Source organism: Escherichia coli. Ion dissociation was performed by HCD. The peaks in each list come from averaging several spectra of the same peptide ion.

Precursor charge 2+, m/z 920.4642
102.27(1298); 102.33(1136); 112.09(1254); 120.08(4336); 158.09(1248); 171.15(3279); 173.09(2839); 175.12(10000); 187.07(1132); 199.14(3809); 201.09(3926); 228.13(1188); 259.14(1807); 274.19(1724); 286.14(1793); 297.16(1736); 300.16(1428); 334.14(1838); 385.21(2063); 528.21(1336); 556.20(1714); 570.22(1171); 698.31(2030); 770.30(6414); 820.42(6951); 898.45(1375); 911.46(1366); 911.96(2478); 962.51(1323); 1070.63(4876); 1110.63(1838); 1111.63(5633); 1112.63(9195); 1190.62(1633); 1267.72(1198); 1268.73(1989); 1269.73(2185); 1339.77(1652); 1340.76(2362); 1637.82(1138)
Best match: AEFGEVDILVNNAGITR plus a sodium ion in place of a proton (+21.982 Da), site not determined
Probability correct: 0.90
Protein: 3-oxoacyl-[acyl-carrier-protein] reductase FabG (fabG, P0AEK2) | Taxon: Escherichia coli
Fragment assignments:
175.12,y1
1070.63,y10
820.42,y15++
201.09,b2
556.20,b5
770.30,b7
158.09,y1-NH3
259.14,y2-NH3
173.09,a2
528.21,a5
911.46,parent-H2O++
911.96,parent-NH3++
334.14,int EFG
112.09,immonium R-NH3
120.08,immonium F